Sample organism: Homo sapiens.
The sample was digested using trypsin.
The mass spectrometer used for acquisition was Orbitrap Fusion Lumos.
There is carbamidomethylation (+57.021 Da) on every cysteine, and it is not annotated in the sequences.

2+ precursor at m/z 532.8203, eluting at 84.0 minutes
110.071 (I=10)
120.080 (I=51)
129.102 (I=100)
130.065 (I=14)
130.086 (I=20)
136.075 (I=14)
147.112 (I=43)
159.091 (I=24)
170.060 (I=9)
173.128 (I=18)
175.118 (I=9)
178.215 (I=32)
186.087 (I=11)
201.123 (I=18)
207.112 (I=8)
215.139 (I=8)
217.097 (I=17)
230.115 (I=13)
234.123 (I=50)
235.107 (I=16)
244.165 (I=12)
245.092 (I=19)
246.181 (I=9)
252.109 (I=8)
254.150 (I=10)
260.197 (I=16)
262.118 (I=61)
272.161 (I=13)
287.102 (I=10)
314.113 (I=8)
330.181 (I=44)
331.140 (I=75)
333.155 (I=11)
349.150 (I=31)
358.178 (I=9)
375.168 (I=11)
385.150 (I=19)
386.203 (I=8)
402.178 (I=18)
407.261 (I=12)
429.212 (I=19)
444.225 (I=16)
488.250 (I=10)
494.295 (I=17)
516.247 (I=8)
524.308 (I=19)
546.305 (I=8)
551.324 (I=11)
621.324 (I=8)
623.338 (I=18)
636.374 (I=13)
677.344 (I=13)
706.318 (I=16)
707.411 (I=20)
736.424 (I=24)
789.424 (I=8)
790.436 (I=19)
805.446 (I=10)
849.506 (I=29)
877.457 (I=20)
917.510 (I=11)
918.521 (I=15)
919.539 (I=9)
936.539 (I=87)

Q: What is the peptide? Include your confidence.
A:
1. KSLLESFLK, probability 99%

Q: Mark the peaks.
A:
120.080 → imm(F)
129.102 → y1-H2O
130.086 → y1-NH3
147.112 → y1
260.197 → y2
407.261 → y3
494.295 → y4
524.308 → precursor-NH3^2
623.338 → y5
736.424 → y6
805.446 → b7
849.506 → y7
918.521 → b8
936.539 → y8